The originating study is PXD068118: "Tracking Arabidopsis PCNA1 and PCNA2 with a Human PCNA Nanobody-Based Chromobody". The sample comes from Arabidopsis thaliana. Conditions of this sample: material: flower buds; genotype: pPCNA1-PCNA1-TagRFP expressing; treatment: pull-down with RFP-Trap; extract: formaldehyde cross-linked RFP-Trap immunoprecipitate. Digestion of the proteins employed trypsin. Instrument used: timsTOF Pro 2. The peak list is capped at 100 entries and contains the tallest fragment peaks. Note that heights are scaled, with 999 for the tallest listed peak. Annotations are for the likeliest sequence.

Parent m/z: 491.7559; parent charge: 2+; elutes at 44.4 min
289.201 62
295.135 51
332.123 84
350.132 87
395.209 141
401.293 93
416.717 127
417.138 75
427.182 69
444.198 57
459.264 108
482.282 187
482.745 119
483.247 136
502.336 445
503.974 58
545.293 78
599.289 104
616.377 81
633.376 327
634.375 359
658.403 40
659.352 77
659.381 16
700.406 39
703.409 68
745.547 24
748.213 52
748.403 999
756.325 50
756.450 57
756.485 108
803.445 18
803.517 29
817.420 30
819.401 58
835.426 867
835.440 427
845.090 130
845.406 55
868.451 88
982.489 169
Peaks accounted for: y3 +LLR 401.293, y4 +T 502.336, y5 +M 633.376, y6 +D 748.403, y7 +S 835.440, b3 +FSD 350.132, y7-H2O 817.420, b3-H2O 332.123, precursor-H2O^2 482.745, precursor-NH3^2 483.247, MTLL internal 459.264
Proposed peptide: FSDMTLLR (0.99)
Elemental formula: C43H71N11O13S; Monoisotopic mass: 981.4954 Da; Precursor mass error: +1.9 ppm; Bond coverage: 5 of 7; Order not fixed by the main ion series: L6-R8